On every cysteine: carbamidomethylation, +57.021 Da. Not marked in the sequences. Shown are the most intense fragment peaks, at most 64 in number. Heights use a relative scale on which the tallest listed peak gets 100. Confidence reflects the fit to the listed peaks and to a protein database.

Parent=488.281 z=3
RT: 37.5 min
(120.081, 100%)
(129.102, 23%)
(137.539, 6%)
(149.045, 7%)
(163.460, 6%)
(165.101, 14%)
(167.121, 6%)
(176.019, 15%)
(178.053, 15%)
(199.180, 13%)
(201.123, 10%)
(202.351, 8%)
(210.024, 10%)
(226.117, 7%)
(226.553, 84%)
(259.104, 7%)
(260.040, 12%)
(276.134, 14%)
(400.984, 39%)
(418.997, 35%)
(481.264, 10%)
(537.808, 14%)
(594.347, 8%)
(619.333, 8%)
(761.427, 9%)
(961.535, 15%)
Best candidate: FQILSIDKENKK
Conf.: good, 90%
Runners-up: none
Explained intensity: 40%; Protein's organism: Fervidobacterium changbaicum; Precursor neutral mass: 1461.821 Da; Order not shown by the fragments: F1-Q2, S5-I6, D7-K12
Matched peaks: 761.427 -> y_6, 961.535 -> y_8, 481.264 -> y_8++, 537.808 -> y_9++, 594.347 -> y_10++, 276.134 -> b_2, 129.102 -> y_1-H2O, 259.104 -> b_2-NH3, 120.081 -> immonium F

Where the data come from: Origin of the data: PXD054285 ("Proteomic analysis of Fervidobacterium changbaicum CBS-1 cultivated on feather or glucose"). The sample was prepared from Fervidobacterium changbaicum. Sample details: strain: CBS-1; genome: CP026721. Digestion protease: trypsin. Data acquired on Orbitrap Exploris 480.